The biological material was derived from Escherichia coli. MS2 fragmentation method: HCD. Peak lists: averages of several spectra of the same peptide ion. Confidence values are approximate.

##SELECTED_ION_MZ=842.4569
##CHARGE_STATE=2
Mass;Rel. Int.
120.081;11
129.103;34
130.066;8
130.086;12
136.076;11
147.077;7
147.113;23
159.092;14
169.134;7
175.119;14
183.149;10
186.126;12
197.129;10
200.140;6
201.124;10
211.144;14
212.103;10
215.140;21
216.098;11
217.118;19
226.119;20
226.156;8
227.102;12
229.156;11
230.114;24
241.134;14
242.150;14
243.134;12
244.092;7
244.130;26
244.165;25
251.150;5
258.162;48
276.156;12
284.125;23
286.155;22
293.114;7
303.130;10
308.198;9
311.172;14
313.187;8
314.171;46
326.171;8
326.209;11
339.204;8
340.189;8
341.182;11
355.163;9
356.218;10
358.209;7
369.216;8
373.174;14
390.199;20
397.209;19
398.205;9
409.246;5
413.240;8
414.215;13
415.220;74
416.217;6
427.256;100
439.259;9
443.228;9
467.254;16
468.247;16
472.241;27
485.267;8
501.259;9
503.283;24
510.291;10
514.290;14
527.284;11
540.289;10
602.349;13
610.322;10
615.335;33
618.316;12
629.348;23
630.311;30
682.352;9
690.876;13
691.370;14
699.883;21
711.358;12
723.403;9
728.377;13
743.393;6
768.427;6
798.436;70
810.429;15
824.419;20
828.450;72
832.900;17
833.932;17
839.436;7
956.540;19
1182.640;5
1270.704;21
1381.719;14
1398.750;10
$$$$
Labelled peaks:
147.113,y1 +K
276.156,y2 +E
390.199,y3 +N
503.283,y4 +I
618.316,y5 +D
828.450,y7 +PL
956.540,y8 +K
1270.704,y11 +SNL
1398.750,y12 +Q
699.883,y12^2+
286.155,b2 +WV
414.215,b3 +Q
728.377,b6 +SNL
129.103,y1-H2O
130.086,y1-NH3
373.174,y3-NH3
485.267,y4-H2O
810.429,y7-H2O
690.876,y12-H2O^2+
691.370,y12-NH3^2+
839.436,b7-NH3
258.162,a2
326.171,internal PLD
439.259,internal PLDI
443.228,internal QSNL
159.092,imm(W)
Best hit: WVQSNLKPLDINEK
Confidence: very strong
Alternative assignments: none
Molecular formula: C76H122N20O23
Monoisotopic mass: 1682.8992 Da
Matched intensity: 29%